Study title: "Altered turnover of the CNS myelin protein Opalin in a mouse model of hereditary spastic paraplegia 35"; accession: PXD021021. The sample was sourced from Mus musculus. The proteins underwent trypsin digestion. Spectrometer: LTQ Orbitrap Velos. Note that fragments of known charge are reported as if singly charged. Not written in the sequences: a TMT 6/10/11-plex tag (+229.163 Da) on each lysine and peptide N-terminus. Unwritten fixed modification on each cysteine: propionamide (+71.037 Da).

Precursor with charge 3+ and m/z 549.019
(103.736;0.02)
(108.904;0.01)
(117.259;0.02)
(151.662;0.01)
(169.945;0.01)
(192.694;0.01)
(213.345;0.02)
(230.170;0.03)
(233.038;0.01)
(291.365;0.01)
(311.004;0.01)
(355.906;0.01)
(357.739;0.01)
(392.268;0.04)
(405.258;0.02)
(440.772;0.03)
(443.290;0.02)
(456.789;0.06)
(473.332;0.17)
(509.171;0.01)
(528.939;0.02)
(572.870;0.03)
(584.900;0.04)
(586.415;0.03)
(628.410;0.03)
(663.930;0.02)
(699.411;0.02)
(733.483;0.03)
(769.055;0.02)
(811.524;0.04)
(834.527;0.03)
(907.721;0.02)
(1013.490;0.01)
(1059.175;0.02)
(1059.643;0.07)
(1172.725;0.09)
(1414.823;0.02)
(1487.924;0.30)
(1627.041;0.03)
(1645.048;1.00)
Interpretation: KSHTFLPK 99%
Mods: only the fixed ones
Theoretical neutral mass: 1644.0331 Da
Backbone bonds with an ion: 4 of 7
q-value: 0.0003
Protein: 2',3'-cyclic-nucleotide 3'-phosphodiesterase (Cnp, P16330)
Protein positions: 8-15
Order not fixed by the main ion series: K1-H3, P7-K8
Assignments:
(103.736;0.02) [unknown]
(108.904;0.01) [unknown]
(117.259;0.02) [unknown]
(151.662;0.01) [unknown]
(169.945;0.01) [unknown]
(192.694;0.01) [unknown]
(213.345;0.02) [unknown]
(230.170;0.03) [cleaved tag]
(233.038;0.01) [unknown]
(291.365;0.01) [unknown]
(311.004;0.01) [unknown]
(355.906;0.01) [unknown]
(357.739;0.01) [unknown]
(392.268;0.04) [unknown]
(405.258;0.02) [unknown]
(440.772;0.03) [unknown]
(443.290;0.02) [unknown]
(456.789;0.06) [b4++]
(473.332;0.17) [y2]
(509.171;0.01) [unknown]
(528.939;0.02) [unknown]
(572.870;0.03) [unknown]
(584.900;0.04) [unknown]
(586.415;0.03) [y3]
(628.410;0.03) [unknown]
(663.930;0.02) [unknown]
(699.411;0.02) [unknown]
(733.483;0.03) [y4]
(769.055;0.02) [unknown]
(811.524;0.04) [b3]
(834.527;0.03) [y5]
(907.721;0.02) [unknown]
(1013.490;0.01) [unknown]
(1059.175;0.02) [unknown]
(1059.643;0.07) [b5]
(1172.725;0.09) [b6]
(1414.823;0.02) [unknown]
(1487.924;0.30) [unknown]
(1627.041;0.03) [unknown]
(1645.048;1.00) [parent]